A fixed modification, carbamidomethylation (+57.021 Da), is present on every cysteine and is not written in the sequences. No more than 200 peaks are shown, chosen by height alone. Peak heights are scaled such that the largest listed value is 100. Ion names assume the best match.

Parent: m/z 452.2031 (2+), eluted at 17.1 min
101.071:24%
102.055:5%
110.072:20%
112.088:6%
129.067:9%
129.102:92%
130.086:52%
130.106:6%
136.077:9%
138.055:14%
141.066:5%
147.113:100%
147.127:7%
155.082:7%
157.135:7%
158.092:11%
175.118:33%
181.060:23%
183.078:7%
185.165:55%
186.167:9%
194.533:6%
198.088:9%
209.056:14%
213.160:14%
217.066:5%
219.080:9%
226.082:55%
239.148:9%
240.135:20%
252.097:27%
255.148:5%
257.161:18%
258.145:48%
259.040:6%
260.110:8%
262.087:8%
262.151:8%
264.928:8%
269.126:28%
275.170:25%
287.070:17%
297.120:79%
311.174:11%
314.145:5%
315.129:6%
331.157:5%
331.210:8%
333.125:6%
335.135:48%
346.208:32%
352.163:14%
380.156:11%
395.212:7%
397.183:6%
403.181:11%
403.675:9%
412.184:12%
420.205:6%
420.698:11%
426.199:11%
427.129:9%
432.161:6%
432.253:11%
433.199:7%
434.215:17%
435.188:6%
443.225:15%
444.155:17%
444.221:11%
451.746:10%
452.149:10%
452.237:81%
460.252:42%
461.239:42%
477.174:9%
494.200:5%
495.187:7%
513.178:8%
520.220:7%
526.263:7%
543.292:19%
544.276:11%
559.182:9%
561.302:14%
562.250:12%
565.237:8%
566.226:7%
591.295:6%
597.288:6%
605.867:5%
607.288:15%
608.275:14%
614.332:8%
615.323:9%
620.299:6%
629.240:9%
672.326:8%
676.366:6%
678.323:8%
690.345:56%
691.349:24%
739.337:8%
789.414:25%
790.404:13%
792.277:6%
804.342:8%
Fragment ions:
imm(Q)	101.071
y1-H2O	129.102
y1-NH3	130.086
y1-H2O iso1	130.106
y1	147.113
a2	198.088
b2-NH3	209.056
b2	226.082
y2-H2O	257.161
y2-NH3	258.145
a3	269.126
y2	275.170
b3	297.120
int(NAQ)	314.145
int(NAM(ox))	333.125
y3	346.208
b4-CH4SO	380.156
parent-CH4SO^2	420.205
b4-NH3	427.129
y4-NH3	443.225
b4	444.155
y4	460.252
b5-CH4SO	494.200
y5-CH4SO	543.292
b6-CH4SO	565.237
y5	607.288
b6	629.240
y6	678.323
Sequences that fit:
  (pyro)-QNAM(ox)NAQK, 99%
Chemical formula: C35H58N12O14S; Error: +0.0 ppm; Matched intensity: 42%; Backbone bonds with an ion: 6 of 7; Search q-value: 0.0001; Measured neutral mass: 902.392 Da; Order not shown by the fragments: Q1-N2

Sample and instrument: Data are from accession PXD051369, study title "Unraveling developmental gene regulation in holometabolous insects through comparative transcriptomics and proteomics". Organism of origin: Bombyx mori. The sample was digested using trypsin. Fragmentation: HCD; instrument: Orbitrap Exploris 480.